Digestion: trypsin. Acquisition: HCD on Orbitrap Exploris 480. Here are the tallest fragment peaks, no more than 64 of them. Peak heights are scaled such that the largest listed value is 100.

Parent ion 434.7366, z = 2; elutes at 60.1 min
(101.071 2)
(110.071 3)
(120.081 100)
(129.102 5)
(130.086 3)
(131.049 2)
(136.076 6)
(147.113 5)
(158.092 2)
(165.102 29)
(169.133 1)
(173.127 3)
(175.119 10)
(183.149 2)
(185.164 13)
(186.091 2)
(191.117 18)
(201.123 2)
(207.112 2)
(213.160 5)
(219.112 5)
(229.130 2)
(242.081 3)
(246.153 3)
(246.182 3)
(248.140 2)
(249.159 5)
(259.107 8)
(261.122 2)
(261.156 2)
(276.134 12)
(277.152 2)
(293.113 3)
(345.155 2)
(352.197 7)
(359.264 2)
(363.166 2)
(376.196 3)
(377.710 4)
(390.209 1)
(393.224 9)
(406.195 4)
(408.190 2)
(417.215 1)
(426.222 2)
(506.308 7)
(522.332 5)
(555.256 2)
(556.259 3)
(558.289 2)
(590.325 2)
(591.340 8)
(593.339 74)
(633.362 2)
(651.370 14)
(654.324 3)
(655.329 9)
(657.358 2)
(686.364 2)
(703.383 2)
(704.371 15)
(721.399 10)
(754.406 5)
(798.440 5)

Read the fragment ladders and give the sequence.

The neutral mass calculated from the precursor m/z 434.7366 and charge 2+ is 867.459 Da.

y ladder, starting at 19.018 for water plus a proton, read from the C-terminus:
y1 175.119: +156.101 = R
y2 246.153: +71.034 = A
y3 393.224: +147.071 = F
y4 506.308: +113.084 = L/I
y5 593.339: +87.031 = S
y6 721.399: +128.060 = Q
Last y ion to MH+: 147.07 = F

b series | from N-terminus | start H+ (1.007):
b2 276.134: +275.127 = possibly F + Q, or K + M(+15.99)
b3 363.166: +87.032 = S

The match is the peptide FQSIFAR. Its calculated mass is 867.460 Da. The masses do not tell L from I, so that choice is not read from the ladders.

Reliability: secure
Ion assignments: 175.119 [y_1], 246.153 [y_2], 393.224 [y_3], 506.308 [y_4], 593.339 [y_5], 721.399 [y_6], 276.134 [b_2], 363.166 [b_3], 158.092 [y_1-NH3], 229.130 [y_2-NH3], 376.196 [y_3-NH3], 703.383 [y_6-H2O], 704.371 [y_6-NH3], 352.197 [y_6-H2O(2+)], 259.107 [b_2-NH3], 345.155 [b_3-H2O], 248.140 [a_2], 426.222 [precursor-NH3(2+)], 173.127 [internal SI-CO], 191.117 [internal FA-CO], 201.123 [internal SI], 219.112 [internal FA], 101.071 [Imm-Q], 120.081 [Imm-F]